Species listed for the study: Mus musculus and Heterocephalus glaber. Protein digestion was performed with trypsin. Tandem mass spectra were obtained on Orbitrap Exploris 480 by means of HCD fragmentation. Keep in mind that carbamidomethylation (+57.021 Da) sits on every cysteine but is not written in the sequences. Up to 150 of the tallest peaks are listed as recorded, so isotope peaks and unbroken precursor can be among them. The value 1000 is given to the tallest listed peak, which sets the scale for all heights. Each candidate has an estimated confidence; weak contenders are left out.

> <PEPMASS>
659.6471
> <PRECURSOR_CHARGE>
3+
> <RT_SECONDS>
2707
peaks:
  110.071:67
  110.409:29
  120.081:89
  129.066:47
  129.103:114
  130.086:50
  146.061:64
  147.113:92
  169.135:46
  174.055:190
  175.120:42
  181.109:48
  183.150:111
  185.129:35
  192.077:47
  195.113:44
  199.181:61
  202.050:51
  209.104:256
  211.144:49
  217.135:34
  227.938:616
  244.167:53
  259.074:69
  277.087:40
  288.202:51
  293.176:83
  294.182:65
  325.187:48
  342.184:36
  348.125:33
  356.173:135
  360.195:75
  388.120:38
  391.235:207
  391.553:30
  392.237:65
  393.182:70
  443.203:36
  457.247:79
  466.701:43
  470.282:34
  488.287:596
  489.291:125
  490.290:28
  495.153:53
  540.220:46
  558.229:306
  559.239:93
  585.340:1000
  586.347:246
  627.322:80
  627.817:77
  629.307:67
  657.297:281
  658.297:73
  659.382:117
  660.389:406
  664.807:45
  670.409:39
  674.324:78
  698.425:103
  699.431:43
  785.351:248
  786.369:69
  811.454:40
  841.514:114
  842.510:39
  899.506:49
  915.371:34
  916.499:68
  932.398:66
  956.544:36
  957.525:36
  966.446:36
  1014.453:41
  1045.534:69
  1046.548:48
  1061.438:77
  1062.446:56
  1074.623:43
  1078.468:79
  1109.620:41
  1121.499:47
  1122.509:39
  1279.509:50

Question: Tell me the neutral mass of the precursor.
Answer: Applying (m/z − 1.00728) × 3 yields 1975.919 Da.

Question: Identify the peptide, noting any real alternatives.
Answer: AHFSDVQM[Oxidation]EW[Dioxidation]LPPPFK
ID confidence: strong
Lower-ranked matches: none found

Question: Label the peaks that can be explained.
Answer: 110.071 immonium H, 120.081 immonium F, 129.103 y1-H2O, 130.086 y1-NH3, 147.113 y1, 181.109 a2, 183.150 internal LP-CO, 195.113 internal PP, 209.104 b2, 211.144 internal LP, 259.074 internal M[Oxidation]E-H2O, 277.087 internal M[Oxidation]E, 293.176 y5++, 342.184 internal PPF, 356.173 b3, 391.235 y3, 392.237 y3 isotope, 393.182 b7++, 443.203 b4, 466.701 b8++, 488.287 y4, 489.291 y4 isotope, 490.290 y4 2nd isotope, 495.153 internal M[Oxidation]EW[Dioxidation], 540.220 b5-H2O, 558.229 b5, 585.340 y5, 586.347 y5 isotope, 629.307 a6, 657.297 b6, 658.297 b6 isotope, 698.425 y6, 699.431 y6 isotope, 785.351 b7, 915.371 b8-NH3, 916.499 y7, 932.398 b8, 1045.534 y8, 1061.438 b9, 1062.446 b9 isotope, 1279.509 b10